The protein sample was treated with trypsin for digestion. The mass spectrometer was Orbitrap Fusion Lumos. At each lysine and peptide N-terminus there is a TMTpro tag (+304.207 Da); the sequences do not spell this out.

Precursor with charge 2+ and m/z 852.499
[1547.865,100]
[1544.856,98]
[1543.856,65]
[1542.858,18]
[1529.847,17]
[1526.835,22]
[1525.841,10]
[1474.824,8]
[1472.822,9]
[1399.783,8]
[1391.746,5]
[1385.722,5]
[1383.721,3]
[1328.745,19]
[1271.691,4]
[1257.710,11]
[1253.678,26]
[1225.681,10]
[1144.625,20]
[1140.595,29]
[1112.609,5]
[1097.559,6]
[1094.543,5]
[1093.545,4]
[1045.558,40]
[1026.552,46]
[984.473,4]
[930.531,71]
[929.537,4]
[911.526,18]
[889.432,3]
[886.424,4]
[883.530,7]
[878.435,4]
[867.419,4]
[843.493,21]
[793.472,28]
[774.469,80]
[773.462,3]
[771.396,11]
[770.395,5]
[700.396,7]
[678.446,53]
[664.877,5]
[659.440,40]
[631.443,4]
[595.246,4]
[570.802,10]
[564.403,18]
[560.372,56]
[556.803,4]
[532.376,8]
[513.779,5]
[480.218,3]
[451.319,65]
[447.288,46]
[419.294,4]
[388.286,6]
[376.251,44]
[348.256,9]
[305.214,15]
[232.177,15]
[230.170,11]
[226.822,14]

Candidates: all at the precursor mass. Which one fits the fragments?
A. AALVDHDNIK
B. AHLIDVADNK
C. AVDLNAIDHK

Which one? A, AALVDHDNIK. The matched b and y ions number 21 for A, 5 for B and 5 for C.

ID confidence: high, 99%
Fragment ions: 451.319 [y1 +K], 564.403 [y2 +I], 678.446 [y3 +N], 793.472 [y4 +D], 930.531 [y5 +H], 1045.558 [y6 +D], 1144.625 [y7 +V], 1257.710 [y8 +L], 1328.745 [y9 +A], 664.877 [y9²⁺], 376.251 [b1 +A], 447.288 [b2 +A], 560.372 [b3 +L], 659.440 [b4 +V], 774.469 [b5 +D], 911.526 [b6 +H], 1026.552 [b7 +D], 513.779 [b7²⁺], 1140.595 [b8 +N], 570.802 [b8²⁺], 1253.678 [b9 +I], 348.256 [a1], 419.294 [a2], 532.376 [a3], 631.443 [a4], 883.530 [a6], 1225.681 [a9], 843.493 [parent-H2O²⁺], 480.218 [internal HDNI], 305.214 [intact tag]